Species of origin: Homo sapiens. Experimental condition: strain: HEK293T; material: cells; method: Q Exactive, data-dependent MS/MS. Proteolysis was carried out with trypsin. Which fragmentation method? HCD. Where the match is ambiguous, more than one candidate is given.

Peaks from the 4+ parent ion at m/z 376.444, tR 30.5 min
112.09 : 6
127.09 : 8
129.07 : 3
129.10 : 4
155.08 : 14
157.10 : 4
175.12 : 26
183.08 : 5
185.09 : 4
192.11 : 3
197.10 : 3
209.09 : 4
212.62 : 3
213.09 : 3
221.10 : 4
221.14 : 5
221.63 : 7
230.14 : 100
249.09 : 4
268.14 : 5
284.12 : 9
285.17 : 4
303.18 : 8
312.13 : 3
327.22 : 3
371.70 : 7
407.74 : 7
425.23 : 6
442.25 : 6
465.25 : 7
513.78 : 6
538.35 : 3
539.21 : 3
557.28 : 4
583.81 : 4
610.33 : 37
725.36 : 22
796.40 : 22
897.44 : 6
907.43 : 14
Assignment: M[Oxidation]TADGRLPADQRR
Estimated probability: 0.90
PTMs: oxidation on M1
Protein match: Mitochondrial 2-oxoglutarate/malate carrier protein (SLC25A11, Q02978)
Protein positions: 147-159
Protein's organism: Homo sapiens
Matched peaks:
- y3++, 230.14
- y1, 175.12
- int. PAD, 284.12
- y6++, 371.70
- y3-NH3++, 221.63
- y3-NH3, 442.25
- R-NH3 immonium, 112.09
- int. QR, 285.17
- b2, 249.09
- y10-NH3++, 583.81
- y4-NH3, 557.28
- a2, 221.10
- b2-CH4SO, 185.09
- y4+++, 192.11
- int. GRL, 327.22